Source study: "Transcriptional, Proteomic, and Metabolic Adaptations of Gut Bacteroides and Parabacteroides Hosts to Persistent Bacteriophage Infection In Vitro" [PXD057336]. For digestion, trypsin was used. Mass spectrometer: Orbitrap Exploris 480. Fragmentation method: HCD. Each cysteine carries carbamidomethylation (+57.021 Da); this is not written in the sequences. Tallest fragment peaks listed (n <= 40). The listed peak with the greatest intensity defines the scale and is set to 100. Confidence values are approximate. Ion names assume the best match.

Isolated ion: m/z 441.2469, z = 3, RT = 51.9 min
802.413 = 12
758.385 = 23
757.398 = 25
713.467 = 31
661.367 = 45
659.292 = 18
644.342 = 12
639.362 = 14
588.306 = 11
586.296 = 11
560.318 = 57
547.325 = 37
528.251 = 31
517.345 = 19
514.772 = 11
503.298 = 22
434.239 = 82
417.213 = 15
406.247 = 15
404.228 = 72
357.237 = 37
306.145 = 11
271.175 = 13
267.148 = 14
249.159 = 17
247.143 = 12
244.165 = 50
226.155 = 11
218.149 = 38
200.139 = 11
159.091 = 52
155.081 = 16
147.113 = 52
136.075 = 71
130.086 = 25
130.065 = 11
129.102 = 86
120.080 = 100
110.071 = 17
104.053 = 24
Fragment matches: 147.113 -> y(1) | 218.149 -> y(2) | 404.228 -> y(3) | 503.298 -> y(4) | 560.318 -> y(5) | 200.139 -> b(2) | 271.175 -> b(3) | 434.239 -> b(4) | 547.325 -> b(5) | 661.367 -> b(6) | 588.306 -> b(11)(2+) | 129.102 -> y(1)-18 | 130.086 -> y(1)-17 | 757.398 -> y(7)-18 | 758.385 -> y(7)-17 | 417.213 -> b(4)-17 | 644.342 -> b(6)-17 | 802.413 -> b(8)-17 | 406.247 -> a(4) | 306.145 -> int(AAY) | 136.075 -> Y immonium | 159.091 -> W immonium
Best match: KAAYLNTGVWAK
Assignment confidence: 99%
Alternative assignments: none found
Modified residues: none
Formula: C62H96N16O16
Matched intensity: 64%
Backbone bonds with an ion: 10 of 11
Order not fixed by the main ion series: K1-A2
Apparently also in the isolation window: RAENGMIYDPVTIKR/4 at m/z 441.49, with 517.345 -> y(4) | 528.251 -> b(5) | 659.292 -> b(6) | 713.467 -> y(6)